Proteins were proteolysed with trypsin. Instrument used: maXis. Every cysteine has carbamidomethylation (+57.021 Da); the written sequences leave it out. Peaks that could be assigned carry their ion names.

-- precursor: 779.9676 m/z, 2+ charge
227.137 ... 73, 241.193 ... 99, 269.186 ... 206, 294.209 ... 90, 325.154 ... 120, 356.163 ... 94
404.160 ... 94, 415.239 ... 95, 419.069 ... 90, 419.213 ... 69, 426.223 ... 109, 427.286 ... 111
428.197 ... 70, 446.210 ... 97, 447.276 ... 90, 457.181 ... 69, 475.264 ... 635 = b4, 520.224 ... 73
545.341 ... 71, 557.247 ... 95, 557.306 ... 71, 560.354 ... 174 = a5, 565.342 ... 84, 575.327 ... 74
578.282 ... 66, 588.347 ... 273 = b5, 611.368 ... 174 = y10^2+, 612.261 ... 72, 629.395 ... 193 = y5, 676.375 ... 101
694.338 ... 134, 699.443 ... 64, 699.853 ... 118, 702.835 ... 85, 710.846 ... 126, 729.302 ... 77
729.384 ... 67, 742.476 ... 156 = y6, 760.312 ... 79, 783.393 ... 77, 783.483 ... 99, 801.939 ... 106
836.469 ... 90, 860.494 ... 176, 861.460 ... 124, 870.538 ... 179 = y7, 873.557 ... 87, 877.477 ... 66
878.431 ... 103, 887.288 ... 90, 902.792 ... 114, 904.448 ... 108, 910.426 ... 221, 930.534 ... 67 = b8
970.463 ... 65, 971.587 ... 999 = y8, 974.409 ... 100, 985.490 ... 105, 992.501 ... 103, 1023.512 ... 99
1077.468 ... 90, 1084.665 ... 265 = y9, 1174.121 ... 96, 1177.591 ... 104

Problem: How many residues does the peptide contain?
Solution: Peptide length = 13 residues.

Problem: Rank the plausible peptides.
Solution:
1) [Gln->pyro-Glu]-QLLHITQILEVIR (0.99)

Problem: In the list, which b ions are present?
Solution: b4, b5 and b8.

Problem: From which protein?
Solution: Exportin-T (PSD, Q7PC79), residues 374 to 386; the same sequence is also encoded elsewhere (other genes: 3).